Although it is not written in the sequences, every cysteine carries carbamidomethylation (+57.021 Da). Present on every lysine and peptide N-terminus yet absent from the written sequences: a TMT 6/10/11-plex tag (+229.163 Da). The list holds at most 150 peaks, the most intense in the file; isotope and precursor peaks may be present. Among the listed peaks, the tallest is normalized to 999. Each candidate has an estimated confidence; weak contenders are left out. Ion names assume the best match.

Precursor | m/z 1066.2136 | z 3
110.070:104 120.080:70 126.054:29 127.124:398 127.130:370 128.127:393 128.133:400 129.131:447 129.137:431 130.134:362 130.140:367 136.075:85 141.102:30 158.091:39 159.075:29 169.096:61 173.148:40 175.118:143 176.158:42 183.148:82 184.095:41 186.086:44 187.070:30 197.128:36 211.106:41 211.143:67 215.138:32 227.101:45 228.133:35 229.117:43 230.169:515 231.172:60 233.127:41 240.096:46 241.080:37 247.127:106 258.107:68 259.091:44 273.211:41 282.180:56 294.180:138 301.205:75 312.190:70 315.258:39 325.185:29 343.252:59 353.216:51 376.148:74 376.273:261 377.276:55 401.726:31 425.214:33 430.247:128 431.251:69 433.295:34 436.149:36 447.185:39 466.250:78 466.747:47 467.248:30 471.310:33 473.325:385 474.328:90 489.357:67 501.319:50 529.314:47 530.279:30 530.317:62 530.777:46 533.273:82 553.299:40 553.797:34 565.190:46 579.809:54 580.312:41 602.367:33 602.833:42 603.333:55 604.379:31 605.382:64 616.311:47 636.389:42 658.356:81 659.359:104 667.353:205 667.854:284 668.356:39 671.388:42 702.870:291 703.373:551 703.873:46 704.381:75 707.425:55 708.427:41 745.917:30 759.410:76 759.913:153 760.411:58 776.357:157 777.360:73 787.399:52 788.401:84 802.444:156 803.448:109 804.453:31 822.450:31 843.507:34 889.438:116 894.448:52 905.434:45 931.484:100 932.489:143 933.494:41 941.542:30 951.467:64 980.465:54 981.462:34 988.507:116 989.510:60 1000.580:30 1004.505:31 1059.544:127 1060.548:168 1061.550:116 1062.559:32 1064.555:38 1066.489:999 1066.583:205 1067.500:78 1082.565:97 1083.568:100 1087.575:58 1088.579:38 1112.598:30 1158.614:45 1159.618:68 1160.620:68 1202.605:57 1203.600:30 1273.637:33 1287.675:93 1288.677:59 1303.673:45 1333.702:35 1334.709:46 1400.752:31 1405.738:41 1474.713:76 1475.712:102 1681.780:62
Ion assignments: tag reporter = 127.12; tag reporter = 127.13; tag reporter = 128.13; tag reporter = 128.13; tag reporter = 129.13; tag reporter = 129.14; tag reporter = 130.13; tag reporter = 130.14; immonium Y = 136.08; intact tag = 230.17; intact tag 13C = 231.17; PLT-H2O internal = 294.18; PLT internal = 312.19; PYD internal = 376.15; y1 = 376.27; y1 13C = 377.28; PYDA internal = 447.19; y2 = 473.33; y2 13C = 474.33; b3 = 533.27; y3 = 636.39; y4 = 707.43; y4 13C = 708.43; b5 = 776.36; b5 13C = 777.36; y5 = 822.45; b6 = 889.44; b7 = 988.51; b7 13C = 989.51; prec-NH3^3 = 1060.55; y7-H2O = 1064.56; y7 = 1082.57; y7 13C = 1083.57; b8 = 1087.58; b8 13C = 1088.58; b9 = 1202.61; b9 13C = 1203.60; b10 = 1273.64
Suggested sequence: TSDQDLVVDAGQPLTM[Oxidation]VVPYDAYPK
P(correct): 99%
Matched intensity: 43%; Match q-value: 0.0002; Measured neutral mass: 3195.619 Da

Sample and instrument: The proteins were cleaved with trypsin. Precursors were fragmented using HCD.